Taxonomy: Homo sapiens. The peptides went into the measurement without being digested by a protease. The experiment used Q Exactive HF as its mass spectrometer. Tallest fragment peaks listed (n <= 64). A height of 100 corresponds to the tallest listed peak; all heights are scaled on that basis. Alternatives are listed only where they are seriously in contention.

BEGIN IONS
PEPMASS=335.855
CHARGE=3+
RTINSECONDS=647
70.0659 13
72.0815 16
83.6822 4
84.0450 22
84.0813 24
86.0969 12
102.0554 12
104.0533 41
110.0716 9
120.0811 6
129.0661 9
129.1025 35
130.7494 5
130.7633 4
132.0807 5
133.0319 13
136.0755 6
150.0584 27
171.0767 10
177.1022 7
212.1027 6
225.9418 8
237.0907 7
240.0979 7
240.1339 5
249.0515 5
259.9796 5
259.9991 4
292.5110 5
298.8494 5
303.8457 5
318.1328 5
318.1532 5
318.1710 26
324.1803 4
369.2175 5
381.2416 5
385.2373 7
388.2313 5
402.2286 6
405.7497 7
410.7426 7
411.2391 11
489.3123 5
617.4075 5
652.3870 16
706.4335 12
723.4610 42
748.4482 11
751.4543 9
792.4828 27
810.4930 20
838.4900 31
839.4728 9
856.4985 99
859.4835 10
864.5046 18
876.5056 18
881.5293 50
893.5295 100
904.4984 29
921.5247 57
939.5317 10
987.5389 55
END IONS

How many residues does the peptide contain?
The peptide is 8 residues long.

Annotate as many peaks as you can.
72.0815 -> immonium V | 84.0450 -> immonium E-H2O | 84.0813 -> immonium K-NH3 | 102.0554 -> a1 | 104.0533 -> immonium M | 150.0584 -> y1 | 237.0907 -> y2 | 240.0979 -> b2-H2O | 385.2373 -> b6++ | 652.3870 -> b5-H2O | 748.4482 -> y6 | 751.4543 -> b6-H2O | 838.4900 -> b7-H2O | 839.4728 -> b7-NH3 | 856.4985 -> b7 | 859.4835 -> y7-NH3 | 876.5056 -> y7

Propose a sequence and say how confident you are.
EQKKRVSM
Certainty: 99%
Not ruled out: n/a